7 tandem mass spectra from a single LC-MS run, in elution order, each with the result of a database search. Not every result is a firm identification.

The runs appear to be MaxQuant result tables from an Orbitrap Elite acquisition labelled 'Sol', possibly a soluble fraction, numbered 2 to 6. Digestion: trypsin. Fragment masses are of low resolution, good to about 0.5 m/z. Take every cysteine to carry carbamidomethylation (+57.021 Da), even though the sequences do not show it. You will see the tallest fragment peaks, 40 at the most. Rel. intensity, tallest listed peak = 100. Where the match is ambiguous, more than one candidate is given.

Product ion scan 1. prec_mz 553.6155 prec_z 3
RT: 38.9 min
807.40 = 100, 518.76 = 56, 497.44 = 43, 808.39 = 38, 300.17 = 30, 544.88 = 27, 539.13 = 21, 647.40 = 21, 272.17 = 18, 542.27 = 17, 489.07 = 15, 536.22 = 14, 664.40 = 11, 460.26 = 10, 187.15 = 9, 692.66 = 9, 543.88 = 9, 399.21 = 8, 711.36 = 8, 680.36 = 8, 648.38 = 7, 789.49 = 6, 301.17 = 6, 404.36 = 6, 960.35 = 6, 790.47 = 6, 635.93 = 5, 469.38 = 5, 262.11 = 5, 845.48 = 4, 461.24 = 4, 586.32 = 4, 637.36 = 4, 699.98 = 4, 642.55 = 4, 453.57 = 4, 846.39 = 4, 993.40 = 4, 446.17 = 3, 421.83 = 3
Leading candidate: not identified

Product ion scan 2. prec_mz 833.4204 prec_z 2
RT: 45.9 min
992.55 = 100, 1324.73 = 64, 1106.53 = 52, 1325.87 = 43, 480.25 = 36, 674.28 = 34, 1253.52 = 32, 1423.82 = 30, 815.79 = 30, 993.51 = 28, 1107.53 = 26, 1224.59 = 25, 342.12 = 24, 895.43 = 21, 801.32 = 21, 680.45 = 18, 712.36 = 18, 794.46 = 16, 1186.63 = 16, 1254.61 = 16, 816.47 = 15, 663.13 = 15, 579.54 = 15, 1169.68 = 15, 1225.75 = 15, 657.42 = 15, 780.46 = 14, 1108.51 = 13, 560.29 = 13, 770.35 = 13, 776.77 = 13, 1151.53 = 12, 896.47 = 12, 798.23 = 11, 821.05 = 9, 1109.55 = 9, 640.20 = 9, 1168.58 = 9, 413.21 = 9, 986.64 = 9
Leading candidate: unassigned

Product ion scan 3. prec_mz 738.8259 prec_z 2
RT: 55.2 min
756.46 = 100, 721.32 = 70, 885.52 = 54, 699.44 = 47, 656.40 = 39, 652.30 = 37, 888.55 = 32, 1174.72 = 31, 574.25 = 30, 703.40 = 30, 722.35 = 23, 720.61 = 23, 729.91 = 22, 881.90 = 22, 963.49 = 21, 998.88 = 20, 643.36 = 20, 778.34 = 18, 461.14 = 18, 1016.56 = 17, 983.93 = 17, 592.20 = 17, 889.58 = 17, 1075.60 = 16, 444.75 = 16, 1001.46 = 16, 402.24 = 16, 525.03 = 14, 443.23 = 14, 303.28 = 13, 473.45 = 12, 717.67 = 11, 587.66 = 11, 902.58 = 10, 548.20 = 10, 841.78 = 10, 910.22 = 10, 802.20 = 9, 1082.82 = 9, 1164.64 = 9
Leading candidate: [Acetyl]-MEGTMEGPEAVQR
Confidence: 99%
Alternative assignments: none close
Peak annotations: 303.28: y2 | 402.24: y3 | 443.23: b4-H2O | 461.14: b4 | 473.45: y4 | 574.25: b5-H2O | 592.20: b5 | 652.30: y12²⁺ | 699.44: y6 | 703.40: b6-H2O | 721.32: b6 | 722.35: b6 iso1 | 729.91: parent-H2O²⁺ | 756.46: y7 | 778.34: b7 | 885.52: y8 | 1016.56: y9 | 1075.60: b10 | 1174.72: y11

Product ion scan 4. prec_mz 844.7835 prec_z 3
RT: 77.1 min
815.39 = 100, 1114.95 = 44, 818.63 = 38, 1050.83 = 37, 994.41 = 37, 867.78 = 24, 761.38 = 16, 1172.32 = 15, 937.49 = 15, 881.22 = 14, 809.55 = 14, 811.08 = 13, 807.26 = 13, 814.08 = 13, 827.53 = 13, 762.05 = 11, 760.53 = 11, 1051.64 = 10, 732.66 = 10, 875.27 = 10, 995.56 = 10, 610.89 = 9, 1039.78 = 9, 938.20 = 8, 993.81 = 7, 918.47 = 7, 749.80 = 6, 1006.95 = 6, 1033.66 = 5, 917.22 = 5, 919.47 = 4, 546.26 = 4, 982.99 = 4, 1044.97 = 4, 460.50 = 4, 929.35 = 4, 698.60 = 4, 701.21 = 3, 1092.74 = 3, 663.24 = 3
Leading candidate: RGGKYAVGSACIGGGQGIALIIQNTA
Confidence: 90%
Alternative assignments: none close
Peak annotations: 546.26: y5 | 610.89: b12²⁺ | 732.66: b7 | 760.53: b16²⁺ | 761.38: a8 | 815.39: b25³⁺ | 881.22: b19²⁺ | 937.49: b20²⁺ | 994.41: b21²⁺ | 1050.83: b22²⁺ | 1114.95: b23²⁺

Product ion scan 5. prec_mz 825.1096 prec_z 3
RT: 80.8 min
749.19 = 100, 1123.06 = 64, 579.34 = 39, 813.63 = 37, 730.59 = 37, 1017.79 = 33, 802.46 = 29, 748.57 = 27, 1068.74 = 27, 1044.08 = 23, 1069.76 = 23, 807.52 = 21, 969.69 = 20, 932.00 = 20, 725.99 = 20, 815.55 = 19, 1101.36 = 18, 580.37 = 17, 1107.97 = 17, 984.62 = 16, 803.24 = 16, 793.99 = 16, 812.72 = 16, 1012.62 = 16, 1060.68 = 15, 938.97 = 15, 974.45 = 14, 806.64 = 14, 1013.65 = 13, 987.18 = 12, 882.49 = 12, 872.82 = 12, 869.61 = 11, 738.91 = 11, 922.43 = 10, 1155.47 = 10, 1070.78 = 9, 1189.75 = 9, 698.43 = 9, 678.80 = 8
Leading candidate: QMKNEVAALTAAGKEVMIVGVGEK
Confidence: 90%
Alternative assignments: none close
Peak annotations: 579.34: b11²⁺ | 730.59: b6 | 812.72: b16-H2O²⁺ | 815.55: y8-NH3 | 872.82: y18²⁺ | 922.43: y19²⁺ | 1060.68: y10 | 1068.74: b10-H2O | 1069.76: b10-H2O iso1 | 1107.97: y22²⁺ | 1155.47: b23-H2O²⁺

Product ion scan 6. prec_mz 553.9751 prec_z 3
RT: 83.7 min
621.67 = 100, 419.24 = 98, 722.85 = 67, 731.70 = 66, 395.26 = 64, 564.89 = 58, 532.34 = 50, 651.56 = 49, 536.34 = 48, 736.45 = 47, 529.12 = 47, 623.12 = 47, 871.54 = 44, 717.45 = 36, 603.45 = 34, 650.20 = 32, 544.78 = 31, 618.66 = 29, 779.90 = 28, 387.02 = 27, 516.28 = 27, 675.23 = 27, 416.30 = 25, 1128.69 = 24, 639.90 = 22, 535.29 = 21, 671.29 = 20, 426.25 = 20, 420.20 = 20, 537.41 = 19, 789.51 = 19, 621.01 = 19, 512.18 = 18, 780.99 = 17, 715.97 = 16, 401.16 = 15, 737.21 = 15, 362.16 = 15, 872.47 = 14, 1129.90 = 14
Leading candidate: ASFLLAQQRLLEDR
Confidence: 98%
Alternative assignments: none close
Peak annotations: 419.24: y3 or b4 | 529.12: y8²⁺ | 532.34: y4 or b5 | 564.89: y9²⁺ or b10²⁺ | 603.45: b6 | 621.67: b11²⁺ or y10²⁺ | 1128.69: y9 or b10

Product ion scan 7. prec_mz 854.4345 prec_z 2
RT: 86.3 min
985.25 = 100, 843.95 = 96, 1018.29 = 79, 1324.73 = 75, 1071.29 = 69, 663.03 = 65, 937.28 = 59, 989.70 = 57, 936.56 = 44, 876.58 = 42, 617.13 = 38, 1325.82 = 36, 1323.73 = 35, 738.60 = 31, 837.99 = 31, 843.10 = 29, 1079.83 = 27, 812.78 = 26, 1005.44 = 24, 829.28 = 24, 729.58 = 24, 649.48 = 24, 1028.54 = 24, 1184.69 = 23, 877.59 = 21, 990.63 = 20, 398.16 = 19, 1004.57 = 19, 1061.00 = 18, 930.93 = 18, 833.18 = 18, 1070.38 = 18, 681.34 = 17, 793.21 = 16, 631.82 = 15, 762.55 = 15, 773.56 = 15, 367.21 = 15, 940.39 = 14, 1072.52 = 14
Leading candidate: no reliable match